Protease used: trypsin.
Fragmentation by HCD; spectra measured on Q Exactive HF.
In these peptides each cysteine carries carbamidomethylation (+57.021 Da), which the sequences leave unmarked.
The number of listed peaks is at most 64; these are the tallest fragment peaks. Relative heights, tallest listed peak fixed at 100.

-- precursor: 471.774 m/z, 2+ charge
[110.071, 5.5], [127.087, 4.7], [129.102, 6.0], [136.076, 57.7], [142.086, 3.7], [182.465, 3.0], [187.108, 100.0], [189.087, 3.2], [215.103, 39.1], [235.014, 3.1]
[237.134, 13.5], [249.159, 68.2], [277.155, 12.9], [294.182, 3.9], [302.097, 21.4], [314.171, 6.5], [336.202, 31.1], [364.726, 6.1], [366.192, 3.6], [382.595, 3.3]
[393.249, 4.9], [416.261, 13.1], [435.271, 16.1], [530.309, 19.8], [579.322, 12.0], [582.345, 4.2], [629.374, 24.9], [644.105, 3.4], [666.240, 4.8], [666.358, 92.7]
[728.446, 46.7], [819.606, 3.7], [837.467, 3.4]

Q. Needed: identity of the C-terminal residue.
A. K = lysine.

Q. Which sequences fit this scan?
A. DVVVHVFK
Probability correct: 99%
Competing matches: none

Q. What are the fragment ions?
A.
294.182 → y2 +FK
393.249 → y3 +V
530.309 → y4 +H
629.374 → y5 +V
728.446 → y6 +V
364.726 → y6++
215.103 → b2 +DV
314.171 → b3 +V
129.102 → y1-H2O
277.155 → y2-NH3
187.108 → a2
237.134 → int(VH)
336.202 → int(VVH)
435.271 → int(VVVH)
110.071 → H immonium

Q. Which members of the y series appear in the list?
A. y2, y3, y4, y5 and y6.

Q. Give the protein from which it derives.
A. Ribosomal silencing factor RsfS (rsfS, A0A3S6QPY5, Liquorilactobacillus hordei), residues 84 to 91.

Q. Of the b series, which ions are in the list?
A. b2 and b3.